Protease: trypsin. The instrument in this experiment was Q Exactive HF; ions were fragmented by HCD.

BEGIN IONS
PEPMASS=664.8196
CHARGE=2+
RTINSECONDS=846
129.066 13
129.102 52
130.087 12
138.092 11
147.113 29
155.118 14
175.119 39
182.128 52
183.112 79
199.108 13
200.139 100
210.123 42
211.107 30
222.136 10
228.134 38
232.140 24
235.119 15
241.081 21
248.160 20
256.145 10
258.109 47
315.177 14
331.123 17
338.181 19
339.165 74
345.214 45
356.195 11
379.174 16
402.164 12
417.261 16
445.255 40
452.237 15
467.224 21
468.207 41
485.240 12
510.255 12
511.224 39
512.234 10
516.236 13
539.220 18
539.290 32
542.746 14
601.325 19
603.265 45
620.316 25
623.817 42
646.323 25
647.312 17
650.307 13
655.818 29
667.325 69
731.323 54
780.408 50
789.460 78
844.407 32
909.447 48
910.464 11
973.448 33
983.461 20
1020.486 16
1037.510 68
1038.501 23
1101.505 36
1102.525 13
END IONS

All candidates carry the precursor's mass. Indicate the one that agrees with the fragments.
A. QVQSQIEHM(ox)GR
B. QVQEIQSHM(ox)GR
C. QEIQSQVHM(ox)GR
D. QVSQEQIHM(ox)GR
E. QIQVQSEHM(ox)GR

(B)
Matched ions (b and y): 8 for A, 12 for B, 5 for C, 6 for D and 4 for E.

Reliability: 0.99
Fragment ions: y1 175.119, a2 200.139, b2-H2O 210.123, b2-NH3 211.107, b2 228.134, y2 232.140, y3-CH4SO 315.177, b3-H2O 338.181, b3-NH3 339.165, b3 356.195, y3 379.174, y4-CH4SO 452.237, b4-H2O 467.224, b4-NH3 468.207, b4 485.240, y4 516.236, y9-NH3++ 542.746, y5 603.265, precursor-H2O++ 655.818, y6-CH4SO 667.325, y6 731.323, y7-CH4SO 780.408, y7 844.407, y8-CH4SO 909.447, y8 973.448, y9-CH4SO 1037.510, y9 1101.505